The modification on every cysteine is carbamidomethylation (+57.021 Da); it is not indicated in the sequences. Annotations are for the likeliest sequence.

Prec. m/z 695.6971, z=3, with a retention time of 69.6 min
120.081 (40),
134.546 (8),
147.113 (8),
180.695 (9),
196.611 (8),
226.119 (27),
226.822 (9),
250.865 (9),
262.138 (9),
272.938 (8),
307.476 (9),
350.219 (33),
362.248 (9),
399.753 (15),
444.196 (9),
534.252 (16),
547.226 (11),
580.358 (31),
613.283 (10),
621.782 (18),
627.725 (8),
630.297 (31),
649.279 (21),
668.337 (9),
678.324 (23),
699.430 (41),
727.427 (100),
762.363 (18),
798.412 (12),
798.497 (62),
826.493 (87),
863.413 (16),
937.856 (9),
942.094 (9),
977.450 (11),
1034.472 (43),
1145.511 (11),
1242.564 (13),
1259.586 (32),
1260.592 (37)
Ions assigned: 147.113: y(1) +K; 262.138: y(2) +D; 534.252: y(5) +TGN; 649.279: y(6) +D; 762.363: y(7) +I; 863.413: y(8) +T; 977.450: y(9) +N; 1034.472: y(10) +G; 1259.586: y(12) +PQ; 630.297: y(12) 2+; 580.358: b(5); 727.427: b(6) +F; 826.493: b(7) +V; 1145.511: y(11)-NH3; 1242.564: y(12)-NH3; 621.782: y(12)-NH3 2+; 699.430: a(6); 798.497: a(7); 226.119: int(PQ); 120.081: Imm-F; 1260.592: y(12) iso1
Ranking:
1) VPRINFVPQGNTIDTGNDK (confidence 0.99)
Modified residues: none
Formula: C90H145N27O30
Mass error: +2.1 ppm
Bonds covered: 11 of 18
Source protein: Uncharacterized protein LOC113504102 (LOC113504102, A0A7E5WMQ4)
Location: 134-152
Organism: Trichoplusia ni
Order not fixed by the main ion series: V1-N5, P8-Q9, T15-N17

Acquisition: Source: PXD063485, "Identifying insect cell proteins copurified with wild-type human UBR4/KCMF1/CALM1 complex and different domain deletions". The sample originates from Trichoplusia ni. Digestion: trypsin. Fragment spectra were generated by HCD and measured on Orbitrap Exploris 480.